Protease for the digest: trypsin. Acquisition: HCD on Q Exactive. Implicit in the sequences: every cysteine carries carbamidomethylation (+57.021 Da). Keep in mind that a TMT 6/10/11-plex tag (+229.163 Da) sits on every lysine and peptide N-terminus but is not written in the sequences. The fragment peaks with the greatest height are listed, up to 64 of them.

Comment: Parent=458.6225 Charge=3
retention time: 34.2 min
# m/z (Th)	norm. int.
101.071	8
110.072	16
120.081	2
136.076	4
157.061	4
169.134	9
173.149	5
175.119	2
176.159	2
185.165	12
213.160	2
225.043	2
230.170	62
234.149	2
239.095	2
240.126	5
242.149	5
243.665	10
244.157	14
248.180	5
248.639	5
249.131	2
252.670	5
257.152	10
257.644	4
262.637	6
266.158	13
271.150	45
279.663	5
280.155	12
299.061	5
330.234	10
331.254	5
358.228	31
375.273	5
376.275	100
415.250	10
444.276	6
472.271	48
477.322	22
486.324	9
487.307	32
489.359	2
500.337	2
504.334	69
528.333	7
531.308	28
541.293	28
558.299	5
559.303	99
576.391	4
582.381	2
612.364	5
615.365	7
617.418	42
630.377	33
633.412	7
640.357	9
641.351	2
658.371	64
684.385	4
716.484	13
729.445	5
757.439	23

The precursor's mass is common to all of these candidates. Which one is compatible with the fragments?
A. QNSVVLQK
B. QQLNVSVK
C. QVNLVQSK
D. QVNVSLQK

Answer: A
Looking at matched b and y ions, we get 10 for A, 2 for B, 2 for C and 6 for D.

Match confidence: 0.99
Peak assignments: 101.071 [imm Q], 185.165 [int(VL-CO)], 213.160 [int(VL)], 230.170 [intact tag], 242.149 [int(LQ)], 244.157 [y2-NH3²⁺], 252.670 [y2²⁺], 330.234 [a1], 358.228 [b1], 376.275 [y1], 444.276 [a2], 472.271 [b2], 486.324 [y2-H2O], 487.307 [y2-NH3], 504.334 [y2], 531.308 [a3], 541.293 [b3-H2O], 559.303 [b3], 617.418 [y3], 630.377 [a4], 640.357 [b4-H2O], 641.351 [b4-NH3], 658.371 [b4], 716.484 [y4], 729.445 [a5], 757.439 [b5]